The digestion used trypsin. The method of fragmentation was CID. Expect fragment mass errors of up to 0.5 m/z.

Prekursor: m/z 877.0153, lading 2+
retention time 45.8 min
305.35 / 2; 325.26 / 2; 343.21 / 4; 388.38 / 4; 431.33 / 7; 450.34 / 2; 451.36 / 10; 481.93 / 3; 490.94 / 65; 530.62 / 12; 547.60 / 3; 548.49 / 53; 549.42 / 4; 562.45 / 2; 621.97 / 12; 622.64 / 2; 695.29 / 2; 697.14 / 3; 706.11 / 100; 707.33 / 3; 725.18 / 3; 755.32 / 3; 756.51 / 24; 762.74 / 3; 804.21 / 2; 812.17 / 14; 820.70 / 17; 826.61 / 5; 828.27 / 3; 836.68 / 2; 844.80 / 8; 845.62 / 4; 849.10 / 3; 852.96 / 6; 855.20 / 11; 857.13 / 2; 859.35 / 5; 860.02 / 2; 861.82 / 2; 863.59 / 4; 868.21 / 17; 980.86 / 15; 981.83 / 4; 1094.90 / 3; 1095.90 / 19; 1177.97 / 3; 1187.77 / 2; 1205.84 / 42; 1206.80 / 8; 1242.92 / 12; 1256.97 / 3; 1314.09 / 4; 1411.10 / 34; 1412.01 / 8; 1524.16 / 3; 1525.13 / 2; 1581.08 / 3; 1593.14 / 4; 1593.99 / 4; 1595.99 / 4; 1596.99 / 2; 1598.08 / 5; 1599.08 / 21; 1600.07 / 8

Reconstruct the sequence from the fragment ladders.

The neutral mass is 1752.016 Da for the 2+ precursor at m/z 877.0153.

y series read C-terminus first; origin at water plus a proton (19.018):
y1 451.36: +432.34 = K(+304.21)
y2 548.49: +97.13 = P
y3 980.86: +432.37 = K(+304.21)
y4 1095.90: +115.04 = D
y5 1242.92: +147.02 = F
y6 1314.09: +71.17 = A
y7 1411.10: +97.01 = P
Remaining mass between the last y ion and MH+: 341.92 = a gap that fits R + W (order open)

b ladder, starting at 1.007 for a proton, read from the N-terminus:
b(n) 343.21: +342.20 = a gap that fits R + W (order open)
b(n) 1205.84: +862.63 = a gap, left open
From the final b ion to the full peptide (MH+, water subtracted): 529.17 = a gap that fits K(+304.21) + P (order open)

So far the sequence reads [gap 342.20]PAFDK(+304.21)PK(+304.21), with masses in place of the unread parts.

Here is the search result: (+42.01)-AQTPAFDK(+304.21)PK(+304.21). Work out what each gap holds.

342.20 Da is (+42.01)-AQT, whose residues add up to 342.154.
Its calculated mass is 1752.007 Da, and the precursor gives 1752.016.

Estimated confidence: almost certain
Peak assignments:
- b3-H2O, 325.26
- b3, 343.21
- y1, 451.36
- y2-H2O, 530.62
- y2, 548.49
- y2 isotope, 549.42
- y5(2+), 621.97
- y7(2+), 706.11
- b7-NH3, 756.51
- y9(2+), 820.70
- parent-H2O(2+), 868.21
- y3, 980.86
- y3 isotope, 981.83
- y4, 1095.90
- b8-H2O, 1187.77
- b8, 1205.84
- b8 isotope, 1206.80
- y5, 1242.92
- y6, 1314.09
- y7, 1411.10
- y7 isotope, 1412.01